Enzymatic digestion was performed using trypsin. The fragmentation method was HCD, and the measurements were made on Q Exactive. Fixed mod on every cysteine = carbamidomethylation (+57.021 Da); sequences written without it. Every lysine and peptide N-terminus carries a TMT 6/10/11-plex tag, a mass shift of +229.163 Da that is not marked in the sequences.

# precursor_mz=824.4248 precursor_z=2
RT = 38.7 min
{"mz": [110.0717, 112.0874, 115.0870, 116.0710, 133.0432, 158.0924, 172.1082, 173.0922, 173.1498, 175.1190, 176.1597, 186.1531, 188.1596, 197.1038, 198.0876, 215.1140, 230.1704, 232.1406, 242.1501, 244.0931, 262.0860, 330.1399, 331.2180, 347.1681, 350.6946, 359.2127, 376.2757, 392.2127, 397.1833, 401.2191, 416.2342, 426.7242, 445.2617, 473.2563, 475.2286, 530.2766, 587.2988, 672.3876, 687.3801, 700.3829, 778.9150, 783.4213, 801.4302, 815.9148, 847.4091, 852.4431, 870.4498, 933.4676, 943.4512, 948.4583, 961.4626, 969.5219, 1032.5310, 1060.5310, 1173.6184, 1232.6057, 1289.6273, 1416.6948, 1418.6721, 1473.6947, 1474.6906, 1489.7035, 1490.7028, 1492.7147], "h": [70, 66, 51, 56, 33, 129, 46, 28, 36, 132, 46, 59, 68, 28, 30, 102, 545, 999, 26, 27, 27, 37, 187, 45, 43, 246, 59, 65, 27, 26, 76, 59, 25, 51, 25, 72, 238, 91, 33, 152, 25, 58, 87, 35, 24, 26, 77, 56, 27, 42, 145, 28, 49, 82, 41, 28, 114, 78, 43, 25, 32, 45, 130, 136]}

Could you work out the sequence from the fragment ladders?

Precursor: m/z 824.4248; charge: 2+; neutral mass: 1646.835 Da.

y ladder as read from the C-terminus, with water plus a proton (19.018) as the base:
y1 175.1190: +156.1012 = R
y2 232.1406: +57.0216 = G
y3 347.1681: +115.0275 = D
y4 475.2286: +128.0605 = Q
y6 687.3801: +212.1515 = a gap consistent with L/I + V
y7 847.4091: +160.0290 = C(+57.02)
y8 948.4583: +101.0492 = T
y ion 1232.6057: +284.1474 = a gap consistent with Q + R
y ion 1289.6273: +57.0216 = G
Final y -> MH+: 358.22 = E with the terminal +229.16

b series, reading in from the N-terminus, initial value a proton (1.007):
b1 359.2127: +358.2054 = E with the terminal +229.16
b2 416.2342: +57.0215 = G
b3 473.2563: +57.0221 = G
b4 530.2766: +57.0203 = G
b5 587.2988: +57.0222 = G
b6 700.3829: +113.0841 = L/I
b7 801.4302: +101.0473 = T
b8 961.4626: +160.0324 = C(+57.02)
b9 1060.5310: +99.0684 = V
b10 1173.6184: +113.0874 = L/I
b12 1416.6948: +243.0764 = a gap consistent with D + Q, or E + N
Whole peptide (MH+, less water) minus the last b ion: 213.14 = a gap consistent with G + R

Assigned peptide EGGGGITCVLQDGR, theoretical mass 1646.825 Da. The masses do not tell L from I, so that choice is not read from the ladders.

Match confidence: 99%
Assigned peaks: 112.0874 imm(R-NH3) | 133.0432 imm(C(cam)) | 158.0924 y1-NH3 | 175.1190 y1 | 215.1140 y2-NH3 | 230.1704 cleaved tag | 232.1406 y2 | 242.1501 int LQ | 244.0931 int QD | 262.0860 int TC | 330.1399 y3-NH3 | 331.2180 a1 | 347.1681 y3 | 359.2127 b1 | 416.2342 b2 | 445.2617 a3 | 473.2563 b3 | 475.2286 y4 | 530.2766 b4 | 587.2988 b5 | 672.3876 a6 | 687.3801 y6 | 700.3829 b6 | 783.4213 b7-H2O | 801.4302 b7 | 815.9148 prec-NH3^2 | 847.4091 y7 | 933.4676 a8 | 943.4512 b8-H2O | 948.4583 y8 | 961.4626 b8 | 1032.5310 a9 | 1060.5310 b9 | 1173.6184 b10 | 1232.6057 y12 | 1289.6273 y13 | 1416.6948 b12